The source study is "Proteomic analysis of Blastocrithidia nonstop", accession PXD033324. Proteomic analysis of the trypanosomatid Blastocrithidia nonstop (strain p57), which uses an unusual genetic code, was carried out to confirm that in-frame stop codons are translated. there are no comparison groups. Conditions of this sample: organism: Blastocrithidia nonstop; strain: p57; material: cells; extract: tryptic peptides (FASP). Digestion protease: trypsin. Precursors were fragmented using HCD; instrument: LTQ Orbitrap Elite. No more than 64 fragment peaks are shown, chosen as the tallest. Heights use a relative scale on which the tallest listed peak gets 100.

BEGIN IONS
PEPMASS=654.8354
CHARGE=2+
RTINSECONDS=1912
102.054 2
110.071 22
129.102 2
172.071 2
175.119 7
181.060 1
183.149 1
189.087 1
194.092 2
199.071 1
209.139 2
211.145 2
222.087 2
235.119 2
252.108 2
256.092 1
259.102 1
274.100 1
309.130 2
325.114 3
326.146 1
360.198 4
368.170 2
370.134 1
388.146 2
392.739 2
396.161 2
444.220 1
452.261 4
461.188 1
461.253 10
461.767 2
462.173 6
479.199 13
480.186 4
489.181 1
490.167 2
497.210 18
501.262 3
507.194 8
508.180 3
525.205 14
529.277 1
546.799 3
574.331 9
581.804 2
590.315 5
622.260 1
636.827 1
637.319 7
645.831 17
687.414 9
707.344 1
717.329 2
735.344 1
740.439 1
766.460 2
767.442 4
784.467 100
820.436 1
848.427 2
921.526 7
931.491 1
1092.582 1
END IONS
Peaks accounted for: 175.119 = y1 | 360.198 = y3 | 574.331 = y5 | 687.414 = y6 | 784.467 = y7 | 392.739 = y7++ | 921.526 = y8 | 1092.582 = y10 | 546.799 = y10++ | 590.315 = y11++ | 274.100 = b3 | 388.146 = b4 | 525.205 = b5 | 622.260 = b6 | 735.344 = b7 | 848.427 = b8 | 444.220 = y4-NH3 | 766.460 = y7-H2O | 767.442 = y7-NH3 | 452.261 = y8-H2O++ | 581.804 = y11-NH3++ | 199.071 = b2-H2O | 256.092 = b3-H2O | 370.134 = b4-H2O | 507.194 = b5-H2O | 508.180 = b5-NH3 | 717.329 = b7-H2O | 102.054 = a1 | 189.087 = a2 | 497.210 = a5 | 707.344 = a7 | 820.436 = a8 | 645.831 = precursor-H2O++ | 172.071 = internal GN | 183.149 = internal PL-CO | 211.145 = internal PL | 235.119 = internal HP | 252.108 = internal NH | 259.102 = internal SGN | 309.130 = internal GNH | 396.161 = internal SGNH | 110.071 = imm H
Peptide: ESGNHPLLTGQR, 99%
Mods: none
Chemical formula: C54H89N19O19
Monoisotopic mass: 1307.6582 Da
Precursor mass error: -1.5 ppm
Neutral mass: 1307.656 Da
Residues the ladder does not order: G10-Q11